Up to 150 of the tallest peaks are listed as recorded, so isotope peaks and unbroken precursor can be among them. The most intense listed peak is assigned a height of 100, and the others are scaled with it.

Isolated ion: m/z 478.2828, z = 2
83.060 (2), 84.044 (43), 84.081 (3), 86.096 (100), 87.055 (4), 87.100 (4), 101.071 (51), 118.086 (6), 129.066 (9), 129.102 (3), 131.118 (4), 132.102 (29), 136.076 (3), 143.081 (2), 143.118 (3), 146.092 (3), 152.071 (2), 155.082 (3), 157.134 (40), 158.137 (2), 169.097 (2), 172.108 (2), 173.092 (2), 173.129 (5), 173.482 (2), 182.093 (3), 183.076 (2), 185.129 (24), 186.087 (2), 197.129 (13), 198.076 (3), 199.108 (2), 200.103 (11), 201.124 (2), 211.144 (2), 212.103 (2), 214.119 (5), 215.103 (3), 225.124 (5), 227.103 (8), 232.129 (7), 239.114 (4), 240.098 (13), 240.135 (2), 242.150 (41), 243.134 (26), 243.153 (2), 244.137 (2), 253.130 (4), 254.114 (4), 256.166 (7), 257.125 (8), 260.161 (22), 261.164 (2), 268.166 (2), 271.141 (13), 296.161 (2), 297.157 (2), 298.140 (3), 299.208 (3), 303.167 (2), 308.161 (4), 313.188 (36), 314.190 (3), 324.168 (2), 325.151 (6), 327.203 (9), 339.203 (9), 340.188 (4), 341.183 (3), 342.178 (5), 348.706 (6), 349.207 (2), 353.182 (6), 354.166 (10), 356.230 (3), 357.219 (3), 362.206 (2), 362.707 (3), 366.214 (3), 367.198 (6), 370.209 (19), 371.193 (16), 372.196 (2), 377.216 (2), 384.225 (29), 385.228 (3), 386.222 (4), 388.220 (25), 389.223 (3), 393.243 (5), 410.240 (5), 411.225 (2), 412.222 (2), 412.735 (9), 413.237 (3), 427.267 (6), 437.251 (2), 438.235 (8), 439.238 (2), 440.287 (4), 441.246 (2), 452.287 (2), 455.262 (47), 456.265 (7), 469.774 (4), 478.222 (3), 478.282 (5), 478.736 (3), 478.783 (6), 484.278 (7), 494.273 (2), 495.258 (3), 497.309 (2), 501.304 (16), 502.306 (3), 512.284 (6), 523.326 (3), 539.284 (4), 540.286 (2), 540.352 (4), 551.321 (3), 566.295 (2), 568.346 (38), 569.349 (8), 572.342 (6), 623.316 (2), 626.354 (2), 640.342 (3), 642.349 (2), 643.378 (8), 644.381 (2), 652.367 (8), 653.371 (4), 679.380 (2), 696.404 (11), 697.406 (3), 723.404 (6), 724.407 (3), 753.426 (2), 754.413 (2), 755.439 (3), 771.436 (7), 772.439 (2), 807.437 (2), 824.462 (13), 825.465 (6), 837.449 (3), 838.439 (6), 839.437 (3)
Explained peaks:
  132.102 y1 +L
  260.161 y2 +Q
  388.220 y3 +Q
  501.304 y4 +I
  572.342 y5 +A
  643.378 y6 +A
  771.436 y7 +Q
  185.129 b2 +AL
  313.188 b3 +Q
  384.225 b4 +A
  455.262 b5 +A
  568.346 b6 +I
  696.404 b7 +Q
  824.462 b8 +Q
  243.134 y2-NH3
  370.209 y3-H2O
  371.193 y3-NH3
  484.278 y4-NH3
  626.354 y6-NH3
  754.413 y7-NH3
  296.161 b3-NH3
  366.214 b4-H2O
  367.198 b4-NH3
  437.251 b5-H2O
  438.235 b5-NH3
  551.321 b6-NH3
  679.380 b7-NH3
  807.437 b8-NH3
  157.134 a2
  356.230 a4
  427.267 a5
  540.352 a6
  469.774 p-NH3++
  478.282 p++
  143.081 AA internal
  172.108 QA-CO internal
  200.103 QA internal
  256.166 AAI internal
  257.125 QQ internal
  271.141 QAA internal
  441.246 AIQQ internal
  84.044 Q-NH3 immonium
  86.096 L/I immonium
  101.071 Q immonium
  87.100 L/I immonium isotope
  158.137 a2 isotope
  244.137 y2-NH3 isotope
  261.164 y2 isotope
  314.190 b3 isotope
  372.196 y3-NH3 isotope
  385.228 b4 isotope
  389.223 y3 isotope
  439.238 b5-NH3 isotope
  456.265 b5 isotope
  478.783 p++ isotope
  502.306 y4 isotope
  569.349 b6 isotope
  644.381 y6 isotope
  697.406 b7 isotope
  772.439 y7 isotope
  825.465 b8 isotope
Peptide call: ALQAAIQQL, probability 0.99
PTMs: none
Theoretical neutral mass: 954.5498 Da
Cleavages seen: 7 of 8
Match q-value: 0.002
Protein's organism: Homo sapiens
Measured neutral mass: 954.551 Da
Residues whose order the peaks leave open: A1-L2
Apparently also in the isolation window: LQAPELANV [z=2] - y1 118.086, y2 232.129, b2 242.150, y3 303.167, b4 410.240, b5 539.284, y6 642.349, b6 652.367, b7 723.404, b8 837.449

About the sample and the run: Sample: Homo sapiens. Recorded for this sample: run type: fraction series; strain: SK-N-MC expressing HLA-A*02:01; material: cells; health: Ewing sarcoma; treatment: interferon gamma; dose: 100 IU/mL; time: 24 h; extract: HLA class I peptides (bb7.2 immunoprecipitation); fraction: 9. The peptides were not produced by a protease digestion step. Mass spectrometer: Orbitrap Fusion. Fragmentation method: HCD.